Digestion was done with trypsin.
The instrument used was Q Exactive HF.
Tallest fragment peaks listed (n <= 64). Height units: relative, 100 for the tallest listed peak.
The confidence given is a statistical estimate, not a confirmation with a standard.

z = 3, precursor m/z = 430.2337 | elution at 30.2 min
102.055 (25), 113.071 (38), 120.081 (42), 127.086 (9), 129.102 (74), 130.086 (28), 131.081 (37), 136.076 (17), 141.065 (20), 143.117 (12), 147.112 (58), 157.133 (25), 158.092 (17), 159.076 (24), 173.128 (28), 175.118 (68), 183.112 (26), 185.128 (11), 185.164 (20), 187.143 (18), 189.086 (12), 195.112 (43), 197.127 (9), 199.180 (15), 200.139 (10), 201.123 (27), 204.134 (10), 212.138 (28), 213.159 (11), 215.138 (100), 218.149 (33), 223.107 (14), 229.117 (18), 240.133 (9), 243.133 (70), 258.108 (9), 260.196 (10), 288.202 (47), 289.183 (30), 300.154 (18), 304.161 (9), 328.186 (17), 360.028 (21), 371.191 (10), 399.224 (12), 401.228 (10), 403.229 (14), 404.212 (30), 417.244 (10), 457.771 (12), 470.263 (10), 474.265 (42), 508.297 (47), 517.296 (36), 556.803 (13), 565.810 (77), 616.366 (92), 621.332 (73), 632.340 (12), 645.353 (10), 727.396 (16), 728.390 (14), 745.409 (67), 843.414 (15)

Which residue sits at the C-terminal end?
Arginine (R)

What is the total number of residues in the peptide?
It has 11 residues.

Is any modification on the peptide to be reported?
Yes, specifically deamidation on Q9.

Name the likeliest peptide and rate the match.
1. GTDTLREVQ[Deamidated]LR - confident, 99%

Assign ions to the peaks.
565.81 = y9²⁺ | 175.12 = y1 | 508.30 = y8²⁺ | 288.20 = y2 | 131.08 = a2 | 102.06 = imm. E | 159.08 = b2 | 141.07 = b2-H2O | 158.09 = y1-NH3 | 556.80 = y9-H2O²⁺ | 457.77 = y7²⁺ | 645.35 = y5 | 417.24 = y3 | 401.23 = y6²⁺